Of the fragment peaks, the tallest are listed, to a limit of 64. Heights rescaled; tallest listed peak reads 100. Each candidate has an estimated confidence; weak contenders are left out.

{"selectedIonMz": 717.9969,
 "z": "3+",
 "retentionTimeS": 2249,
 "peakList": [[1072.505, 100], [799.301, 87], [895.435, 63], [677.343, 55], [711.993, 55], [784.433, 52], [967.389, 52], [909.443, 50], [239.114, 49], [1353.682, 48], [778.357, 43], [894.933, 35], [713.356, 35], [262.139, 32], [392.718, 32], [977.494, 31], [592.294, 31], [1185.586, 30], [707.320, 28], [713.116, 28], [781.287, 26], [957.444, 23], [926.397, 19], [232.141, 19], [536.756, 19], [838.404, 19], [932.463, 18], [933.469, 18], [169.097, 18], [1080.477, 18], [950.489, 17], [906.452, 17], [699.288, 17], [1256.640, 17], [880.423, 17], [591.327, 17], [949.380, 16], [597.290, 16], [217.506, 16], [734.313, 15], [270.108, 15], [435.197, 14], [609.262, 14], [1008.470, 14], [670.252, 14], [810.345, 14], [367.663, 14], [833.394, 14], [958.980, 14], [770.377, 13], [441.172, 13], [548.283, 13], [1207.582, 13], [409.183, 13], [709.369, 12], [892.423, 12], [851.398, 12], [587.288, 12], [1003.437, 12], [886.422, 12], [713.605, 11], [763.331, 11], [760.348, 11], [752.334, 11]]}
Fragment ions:
1072.505,y9
799.301,b7
677.343,y12++
711.993,precursor-H2O+++
967.389,b9
909.443,y8
239.114,b2
1353.682,y12
262.139,y2
1185.586,y10
781.287,b7-H2O
957.444,y17++
536.756,y9++
838.404,y7
169.097,internal-PA
1080.477,b10
1256.640,y11
949.380,b9-H2O
670.252,b6
770.377,y14++
709.369,y6
892.423,y8-NH3
1003.437,b18++
Call: HTMNEGEPAIYAERAGYDK - 99%
Theoretical neutral mass: 2150.9691 Da
Explained intensity: 48%
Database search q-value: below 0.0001
Species: Mus musculus

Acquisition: Taxon: Mus musculus. Experimental condition: strain: NRAS-mutated mouse melanoma cells; material: cultured melanoma cells; medium: HAM F-12 with 10% fetal bovine serum; extract: anti-ARAF immunoprecipitation, on-bead tryptic digest. The sample was digested using trypsin. Instrument: Q Exactive HF-X (fragmentation by HCD).